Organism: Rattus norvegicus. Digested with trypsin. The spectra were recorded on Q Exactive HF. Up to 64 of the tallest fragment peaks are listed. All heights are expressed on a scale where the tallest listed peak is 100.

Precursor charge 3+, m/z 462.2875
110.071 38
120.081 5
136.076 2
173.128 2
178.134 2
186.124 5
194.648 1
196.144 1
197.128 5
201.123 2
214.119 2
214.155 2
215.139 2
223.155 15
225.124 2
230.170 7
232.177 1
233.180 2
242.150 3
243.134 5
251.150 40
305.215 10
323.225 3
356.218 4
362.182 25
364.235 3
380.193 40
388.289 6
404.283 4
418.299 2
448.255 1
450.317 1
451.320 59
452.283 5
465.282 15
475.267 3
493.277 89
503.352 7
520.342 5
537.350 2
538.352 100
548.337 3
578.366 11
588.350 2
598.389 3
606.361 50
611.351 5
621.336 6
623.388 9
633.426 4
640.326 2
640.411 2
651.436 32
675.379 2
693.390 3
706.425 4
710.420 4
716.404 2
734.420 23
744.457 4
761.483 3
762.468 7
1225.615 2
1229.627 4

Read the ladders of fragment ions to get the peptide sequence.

A neutral mass of 1383.841 Da follows from the precursor at m/z 462.2875 with charge 3+.

The y ions, taken from the C-terminus, build up from water plus a proton (19.018):
y1 451.320: +432.302 = K(+304.21)
y2 538.352: +87.032 = S
y3 651.436: +113.084 = L/I
Last y -> MH+ (whole peptide): 733.41 = residues not identified by this step

From the N-terminus, the b series, with one proton (1.007) as its origin:
b2 251.150: +250.143 = maybe H + L/I; order not shown
b3 380.193: +129.043 = E
b4 493.277: +113.084 = L/I
b5 606.361: +113.084 = L/I
b6 734.420: +128.059 = Q
Last b ion to MH+ minus water: 632.42 = residues not identified by this step

Sequence with mass gaps: <250.143>ELLQLSK[TMTpro]. I and L are not distinguished.

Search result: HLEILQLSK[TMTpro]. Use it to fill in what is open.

HL accounts for the 250.143 gap (calc. 250.143).
The peptide's calculated mass is 1383.841 Da.

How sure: 99%
Fragment annotation:
y2 538.352
b4 493.277
y1 451.320
b5 606.361
b3 380.193
b2 251.150
H immonium 110.071
y3 651.436
b3-H2O 362.182
b6 734.420
a2 223.155
a4 465.282
a5 578.366
tag ion 305.215
y4-NH3 762.468
y2-H2O 520.342
int. LE 243.134
y3-H2O 633.426
int. LEI 356.218
a6 706.425
b4-H2O 475.267
y4-H2O 761.483
int. LQ 242.150
b5-H2O 588.350
b6-H2O 716.404
int. LQ-CO 214.155
int. LS-CO 173.128
int. LE-H2O 225.124
int. LS 201.123
int. LE-CO 215.139